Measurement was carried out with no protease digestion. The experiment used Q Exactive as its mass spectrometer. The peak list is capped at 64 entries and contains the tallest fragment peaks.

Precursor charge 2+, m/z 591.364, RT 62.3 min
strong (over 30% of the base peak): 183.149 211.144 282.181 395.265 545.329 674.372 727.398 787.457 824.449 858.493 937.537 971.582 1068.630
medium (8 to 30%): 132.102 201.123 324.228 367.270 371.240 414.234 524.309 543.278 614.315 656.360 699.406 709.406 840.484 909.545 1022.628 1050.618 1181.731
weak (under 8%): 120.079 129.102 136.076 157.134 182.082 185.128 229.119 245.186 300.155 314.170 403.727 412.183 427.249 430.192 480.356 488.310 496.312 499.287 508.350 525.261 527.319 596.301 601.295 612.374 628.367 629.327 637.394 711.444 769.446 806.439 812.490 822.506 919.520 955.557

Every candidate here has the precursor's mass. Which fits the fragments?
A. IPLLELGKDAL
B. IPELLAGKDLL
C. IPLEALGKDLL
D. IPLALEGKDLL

The peptide is IPLALEGKDLL (D).

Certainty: 99%
Matched peaks: 132.102 y1+ | 245.186 y2+ | 488.310 y4+ | 545.329 y5+ | 674.372 y6+ | 787.457 y7+ | 858.493 y8+ | 971.582 y9+ | 1068.630 y10+ | 211.144 b2+ | 324.228 b3+ | 395.265 b4+ | 508.350 b5+ | 637.394 b6+ | 822.506 b8+ | 937.537 b9+ | 1050.618 b10+ | 527.319 y5-H2O+ | 656.360 y6-H2O+ | 769.446 y7-H2O+ | 840.484 y8-H2O+ | 919.520 b9-H2O+ | 183.149 a2+ | 367.270 a4+ | 480.356 a5+ | 909.545 a9+ | 1022.628 a10+ | 157.134 int LA-CO | 185.128 int LA | 201.123 int DL-CO | 229.119 int DL | 282.181 int PLA | 300.155 int LEG | 314.170 int ALE | 414.234 int GKDL | 430.192 int EGKD | 524.309 int PLALE